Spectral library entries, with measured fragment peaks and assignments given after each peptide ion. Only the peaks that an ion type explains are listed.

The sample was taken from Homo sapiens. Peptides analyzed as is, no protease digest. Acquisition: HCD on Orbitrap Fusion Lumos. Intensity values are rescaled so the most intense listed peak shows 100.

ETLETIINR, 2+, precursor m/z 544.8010
959.552 : 3.4 (y8)
858.505 : 47.3 (y7)
840.493 : 3.9 (y7-H2O)
745.421 : 76.3 (y6)
727.410 : 21.2 (y6-H2O)
616.378 : 100.0 (y5)
599.349 : 2.6 (y5-NH3)
598.365 : 2.1 (y5-H2O)
556.261 : 6.8 (b5-H2O)
515.330 : 37.4 (y4)
473.225 : 1.8 (b4)
455.214 : 4.5 (b4-H2O)
420.751 : 5.8 (y7-H2O++)
402.246 : 43.3 (y3)
385.220 : 3.6 (y3-NH3)
344.182 : 6.8 (b3)
326.171 : 21.4 (b3-H2O)
289.162 : 17.9 (y2)
272.136 : 4.4 (y2-NH3)
243.134 : 14.1 (internal LE)
231.098 : 12.6 (b2)
215.139 : 10.3 (internal TL)
213.087 : 23.0 (b2-H2O)
203.103 : 10.7 (a2)
197.129 : 4.4 (internal TL-H2O)
187.144 : 6.9 (internal TL-CO)
175.119 : 8.1 (y1)
Probability correct: 99%